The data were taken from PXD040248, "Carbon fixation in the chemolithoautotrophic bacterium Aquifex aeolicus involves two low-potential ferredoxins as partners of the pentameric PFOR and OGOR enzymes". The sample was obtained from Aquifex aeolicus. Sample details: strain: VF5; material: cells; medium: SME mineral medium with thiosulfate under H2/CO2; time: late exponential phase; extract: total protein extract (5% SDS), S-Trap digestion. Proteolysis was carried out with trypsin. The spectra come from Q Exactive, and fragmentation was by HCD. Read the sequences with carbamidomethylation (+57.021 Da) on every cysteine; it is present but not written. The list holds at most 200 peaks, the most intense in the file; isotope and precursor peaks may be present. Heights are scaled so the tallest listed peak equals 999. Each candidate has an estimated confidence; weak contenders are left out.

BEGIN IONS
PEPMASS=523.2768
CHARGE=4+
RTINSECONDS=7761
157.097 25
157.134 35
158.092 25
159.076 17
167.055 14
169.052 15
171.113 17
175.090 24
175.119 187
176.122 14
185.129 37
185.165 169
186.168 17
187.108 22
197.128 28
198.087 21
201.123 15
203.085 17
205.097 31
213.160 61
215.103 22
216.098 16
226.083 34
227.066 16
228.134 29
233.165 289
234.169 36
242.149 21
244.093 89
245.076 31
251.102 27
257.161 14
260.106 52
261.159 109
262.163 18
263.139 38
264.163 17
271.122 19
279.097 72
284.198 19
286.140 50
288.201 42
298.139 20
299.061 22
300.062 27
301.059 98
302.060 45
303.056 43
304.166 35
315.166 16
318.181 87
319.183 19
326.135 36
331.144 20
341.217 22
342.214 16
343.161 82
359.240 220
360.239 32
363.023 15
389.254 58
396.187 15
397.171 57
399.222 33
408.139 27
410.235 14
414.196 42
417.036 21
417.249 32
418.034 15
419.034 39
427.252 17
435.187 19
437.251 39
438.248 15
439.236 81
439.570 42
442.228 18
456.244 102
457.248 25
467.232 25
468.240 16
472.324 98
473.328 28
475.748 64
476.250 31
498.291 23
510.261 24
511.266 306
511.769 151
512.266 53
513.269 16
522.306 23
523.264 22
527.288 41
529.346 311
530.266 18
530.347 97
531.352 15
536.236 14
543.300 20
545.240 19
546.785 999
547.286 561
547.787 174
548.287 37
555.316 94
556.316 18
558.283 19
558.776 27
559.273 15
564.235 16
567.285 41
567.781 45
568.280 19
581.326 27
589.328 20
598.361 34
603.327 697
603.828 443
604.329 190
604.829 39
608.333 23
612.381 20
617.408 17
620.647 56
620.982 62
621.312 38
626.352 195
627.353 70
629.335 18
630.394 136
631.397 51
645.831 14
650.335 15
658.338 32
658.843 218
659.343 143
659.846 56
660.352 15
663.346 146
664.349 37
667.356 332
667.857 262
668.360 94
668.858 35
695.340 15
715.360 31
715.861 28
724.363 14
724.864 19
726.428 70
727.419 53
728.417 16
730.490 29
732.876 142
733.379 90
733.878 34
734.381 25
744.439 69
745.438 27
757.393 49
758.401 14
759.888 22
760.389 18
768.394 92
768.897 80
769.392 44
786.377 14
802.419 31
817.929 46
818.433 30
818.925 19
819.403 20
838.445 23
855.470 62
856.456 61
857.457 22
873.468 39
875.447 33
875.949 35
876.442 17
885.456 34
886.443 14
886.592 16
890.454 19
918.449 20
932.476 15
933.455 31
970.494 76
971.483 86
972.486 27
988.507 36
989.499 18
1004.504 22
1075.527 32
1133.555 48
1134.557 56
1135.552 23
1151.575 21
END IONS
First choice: LVQDVAMQIAAMRPEYVR
Assignment confidence: 0.99
Modified residues: none | Elemental formula: C91H152N26O26S2 | Matched intensity: 62% | Backbone bonds with an ion: 13 of 17 | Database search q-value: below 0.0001 | From protein: Elongation factor Ts (tsf, O66930)
Annotated peaks:
175.119	y(1) +R
437.251	y(3) +YV
663.346	y(5) +PE
475.748	y(7)^2 +MR
511.266	y(8)^2 +A
546.785	y(9)^2 +A
603.327	y(10)^2 +I
667.356	y(11)^2 +Q
732.876	y(12)^2 +M
768.394	y(13)^2 +A
817.929	y(14)^2 +V
875.447	y(15)^2 +D
213.160	b(2) +LV
341.217	b(3) +Q
456.244	b(4) +D
555.316	b(5) +V
626.352	b(6) +A
757.393	b(7) +M
885.456	b(8) +Q
158.092	y(1)-17
257.161	y(2)-17
548.287	y(4)-18
802.419	y(6)-17
932.476	y(7)-18
933.455	y(7)-17
467.232	y(7)-17^2
1004.504	y(8)-17
1075.527	y(9)-17
658.843	y(11)-17^2
724.363	y(12)-17^2
759.888	y(13)-17^2
185.165	a(2)
857.457	a(8)
157.134	int(IA-28)
171.113	int(VA)
175.090	int(AM-28)
185.129	int(IA)
187.108	int(DV-28)
203.085	int(AM)
215.103	int(DV)
216.098	int(QD-28)
228.134	int(VQ)
242.149	int(QI)
244.093	int(QD)
260.106	int(MQ)
263.139	int(YV)
286.140	int(DVA)
331.144	int(AMQ)
343.161	int(VQD)
414.196	int(QDVA)
442.228	int(VQDV)
176.122	y(1) 13C
186.168	a(2) 13C
457.248	b(4) 13C
476.250	y(7)^2 13C
511.769	y(8)^2 13C
512.266	y(8)^2 13C2
547.286	y(9)^2 13C
547.787	y(9)^2 13C2
556.316	b(5) 13C
603.828	y(10)^2 13C
604.329	y(10)^2 13C2
604.829	y(10)^2 13C3
627.353	b(6) 13C
659.343	y(11)-17^2 13C
659.846	y(11)-17^2 13C2
660.352	y(11)-17^2 13C3
664.349	y(5) 13C
667.857	y(11)^2 13C
668.360	y(11)^2 13C2
668.858	y(11)^2 13C3
724.864	y(12)-17^2 13C
733.379	y(12)^2 13C
733.878	y(12)^2 13C2
734.381	y(12)^2 13C3
758.401	b(7) 13C
760.389	y(13)-17^2 13C
768.897	y(13)^2 13C
769.392	y(13)^2 13C2
818.433	y(14)^2 13C
875.949	y(15)^2 13C